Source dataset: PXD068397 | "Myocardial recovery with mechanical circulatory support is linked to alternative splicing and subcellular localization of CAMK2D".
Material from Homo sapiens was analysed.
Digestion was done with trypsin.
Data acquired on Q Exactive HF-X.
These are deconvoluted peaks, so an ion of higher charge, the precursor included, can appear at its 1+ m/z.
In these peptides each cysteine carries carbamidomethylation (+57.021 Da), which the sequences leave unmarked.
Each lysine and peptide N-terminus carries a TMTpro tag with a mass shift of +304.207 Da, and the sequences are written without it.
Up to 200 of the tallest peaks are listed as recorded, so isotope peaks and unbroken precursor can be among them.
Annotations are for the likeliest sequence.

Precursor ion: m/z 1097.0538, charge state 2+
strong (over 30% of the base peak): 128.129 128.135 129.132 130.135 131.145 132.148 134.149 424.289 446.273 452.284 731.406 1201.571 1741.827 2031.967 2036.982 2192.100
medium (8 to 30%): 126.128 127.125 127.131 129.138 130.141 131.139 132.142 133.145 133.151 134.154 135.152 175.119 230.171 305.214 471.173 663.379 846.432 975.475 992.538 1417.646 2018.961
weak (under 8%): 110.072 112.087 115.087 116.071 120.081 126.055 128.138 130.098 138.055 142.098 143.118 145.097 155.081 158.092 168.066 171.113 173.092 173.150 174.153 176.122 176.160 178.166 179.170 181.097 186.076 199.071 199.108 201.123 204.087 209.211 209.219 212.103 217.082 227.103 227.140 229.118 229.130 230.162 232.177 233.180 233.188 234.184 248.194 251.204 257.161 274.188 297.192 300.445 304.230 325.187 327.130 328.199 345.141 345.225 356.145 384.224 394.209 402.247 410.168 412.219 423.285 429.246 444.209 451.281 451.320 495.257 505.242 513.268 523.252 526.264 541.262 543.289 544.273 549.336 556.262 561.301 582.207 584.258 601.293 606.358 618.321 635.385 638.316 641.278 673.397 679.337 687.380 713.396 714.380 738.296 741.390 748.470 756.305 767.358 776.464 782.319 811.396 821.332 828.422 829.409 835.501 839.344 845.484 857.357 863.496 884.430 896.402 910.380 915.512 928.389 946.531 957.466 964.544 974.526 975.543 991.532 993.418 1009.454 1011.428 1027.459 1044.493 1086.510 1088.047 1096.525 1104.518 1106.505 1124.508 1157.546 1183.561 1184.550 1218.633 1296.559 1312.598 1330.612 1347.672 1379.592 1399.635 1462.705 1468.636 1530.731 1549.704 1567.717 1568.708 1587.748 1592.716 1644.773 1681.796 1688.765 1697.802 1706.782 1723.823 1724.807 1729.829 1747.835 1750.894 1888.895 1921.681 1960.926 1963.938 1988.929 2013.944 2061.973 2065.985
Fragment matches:
175.119	y1
274.188	y2
345.225	y3
446.273	y4
561.301	y5
618.321	y6
731.406	y7
846.432	y8
975.475	y9
1104.518	y10
1201.571	y11
601.293	y11(2+)
1330.612	y12
1417.646	y13
1530.731	y14
1587.748	y15
1644.773	y16
1741.827	y17
452.284	b1
549.336	b2
606.358	b3
663.379	b4
776.464	b5
863.496	b6
992.538	b7
1218.633	b9
1347.672	b10
1462.705	b11
1747.835	b14
158.092	y1-17
257.161	y2-17
328.199	y3-17
429.246	y4-17
543.289	y5-18
544.273	y5-17
713.396	y7-18
714.380	y7-17
828.422	y8-18
829.409	y8-17
957.466	y9-18
1086.510	y10-18
1183.561	y11-18
1184.550	y11-17
1312.598	y12-18
1399.635	y13-18
1723.823	y17-18
845.484	b6-18
974.526	b7-18
1729.829	b14-18
424.289	a1
635.385	a4
748.470	a5
835.501	a6
964.544	a7
1088.047	p-18(2+)
143.118	internal GL-28
145.097	internal TA-28
155.081	internal PG
171.113	internal GL
173.092	internal TA
199.071	internal SE-18
199.108	internal EP-28
201.123	internal LS
212.103	internal PGG
217.082	internal SE
227.103	internal EP
229.118	internal DI
325.187	internal PGGL
345.141	internal GDTA
356.145	internal EPE
412.219	internal PGGLS
471.173	internal PEED
541.262	internal PGGLSE
584.258	internal PEEDI
641.278	internal PEEDIG
112.087	immonium R-17
120.081	immonium F
305.214	intact tag
126.128	tag reporter
127.125	tag reporter
127.131	tag reporter
128.129	tag reporter
128.135	tag reporter
128.138	tag reporter
129.132	tag reporter
129.138	tag reporter
130.135	tag reporter
130.141	tag reporter
131.139	tag reporter
131.145	tag reporter
132.142	tag reporter
132.148	tag reporter
133.145	tag reporter
133.151	tag reporter
134.149	tag reporter
134.154	tag reporter
135.152	tag reporter
176.122	y1 M+1
Proposed peptide: FPGGLSEPEEDIGDTAVR
Assignment confidence: confident, 99%
Theoretical neutral mass: 2192.0922 Da
Matched intensity: 82%
Backbone bonds with an ion: 17 of 17
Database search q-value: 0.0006
Protein's organism: Homo sapiens
Observed mass: 2192.093 Da